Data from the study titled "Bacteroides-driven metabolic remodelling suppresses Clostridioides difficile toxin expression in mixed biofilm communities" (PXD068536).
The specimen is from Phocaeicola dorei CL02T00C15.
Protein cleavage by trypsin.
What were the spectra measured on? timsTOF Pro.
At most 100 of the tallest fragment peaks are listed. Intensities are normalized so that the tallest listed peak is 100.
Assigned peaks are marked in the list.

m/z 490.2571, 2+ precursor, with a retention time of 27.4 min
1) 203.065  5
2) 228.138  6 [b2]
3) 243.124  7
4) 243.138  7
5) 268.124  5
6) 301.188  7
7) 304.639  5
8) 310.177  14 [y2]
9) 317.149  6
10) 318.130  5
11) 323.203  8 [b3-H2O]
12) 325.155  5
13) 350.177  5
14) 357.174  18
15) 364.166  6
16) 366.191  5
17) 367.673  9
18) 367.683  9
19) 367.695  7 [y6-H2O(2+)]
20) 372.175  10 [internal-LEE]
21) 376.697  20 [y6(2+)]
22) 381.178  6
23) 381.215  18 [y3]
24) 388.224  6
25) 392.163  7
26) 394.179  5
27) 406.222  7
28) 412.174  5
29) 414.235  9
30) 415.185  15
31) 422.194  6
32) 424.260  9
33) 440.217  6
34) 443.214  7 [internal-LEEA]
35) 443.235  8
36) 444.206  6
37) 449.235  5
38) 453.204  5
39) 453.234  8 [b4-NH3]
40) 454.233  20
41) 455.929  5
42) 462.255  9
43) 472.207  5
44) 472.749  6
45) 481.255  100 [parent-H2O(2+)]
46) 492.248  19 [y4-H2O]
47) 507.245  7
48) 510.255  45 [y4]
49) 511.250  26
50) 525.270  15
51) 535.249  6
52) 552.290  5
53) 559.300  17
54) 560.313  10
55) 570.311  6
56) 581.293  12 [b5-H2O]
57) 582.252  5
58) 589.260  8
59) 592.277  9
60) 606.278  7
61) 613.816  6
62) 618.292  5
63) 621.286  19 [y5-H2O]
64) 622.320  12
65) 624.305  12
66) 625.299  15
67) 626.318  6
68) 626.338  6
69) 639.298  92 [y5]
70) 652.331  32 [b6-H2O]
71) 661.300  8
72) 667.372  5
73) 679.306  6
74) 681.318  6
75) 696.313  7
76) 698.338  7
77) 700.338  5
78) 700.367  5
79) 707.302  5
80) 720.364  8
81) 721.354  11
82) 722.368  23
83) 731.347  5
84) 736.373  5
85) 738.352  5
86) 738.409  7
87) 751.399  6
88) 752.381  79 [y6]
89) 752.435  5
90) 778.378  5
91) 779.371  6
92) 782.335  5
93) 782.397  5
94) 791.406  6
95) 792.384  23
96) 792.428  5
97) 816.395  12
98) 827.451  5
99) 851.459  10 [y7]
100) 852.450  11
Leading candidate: QVLEEAYK (99%)
Elemental formula: C44H70N10O15 | Theoretical neutral mass: 978.5022 Da | Intensity explained: 43% | Backbone bonds with an ion: 6 of 7